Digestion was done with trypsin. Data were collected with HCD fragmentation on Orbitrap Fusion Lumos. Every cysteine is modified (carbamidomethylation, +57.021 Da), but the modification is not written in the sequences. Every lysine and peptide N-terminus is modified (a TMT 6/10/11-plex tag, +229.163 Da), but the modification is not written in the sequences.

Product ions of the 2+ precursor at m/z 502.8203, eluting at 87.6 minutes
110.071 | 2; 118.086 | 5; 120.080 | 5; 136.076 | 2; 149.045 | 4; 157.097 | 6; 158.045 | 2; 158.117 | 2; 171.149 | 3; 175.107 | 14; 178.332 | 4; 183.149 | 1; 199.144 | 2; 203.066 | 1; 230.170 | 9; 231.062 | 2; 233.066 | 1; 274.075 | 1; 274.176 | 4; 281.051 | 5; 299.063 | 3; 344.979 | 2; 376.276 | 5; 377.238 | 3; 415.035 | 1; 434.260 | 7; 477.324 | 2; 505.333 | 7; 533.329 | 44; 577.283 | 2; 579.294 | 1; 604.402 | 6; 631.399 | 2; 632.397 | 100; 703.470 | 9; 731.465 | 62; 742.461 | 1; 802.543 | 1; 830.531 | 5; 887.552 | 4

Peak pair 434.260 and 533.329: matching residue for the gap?
Spacing 99.069 -> valine (V), residue mass 99.068.

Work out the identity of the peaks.
118.086 [y(1)], 120.080 [F immonium], 157.097 [y(2)-H2O], 171.149 [int. VV-CO], 175.107 [y(2)], 199.144 [int. VV], 230.170 [intact tag], 274.176 [y(3)], 377.238 [b(1)], 434.260 [b(2)], 505.333 [a(3)], 533.329 [b(3)], 604.402 [a(4)], 632.397 [b(4)], 703.470 [a(5)], 731.465 [b(5)], 802.543 [a(6)], 830.531 [b(6)], 887.552 [b(7)]

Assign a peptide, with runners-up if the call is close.
  FGVVVVGV	very strong, 99%

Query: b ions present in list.
b1, b2, b3, b4, b5, b6 and b7.

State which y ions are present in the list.
y1, y2 and y3.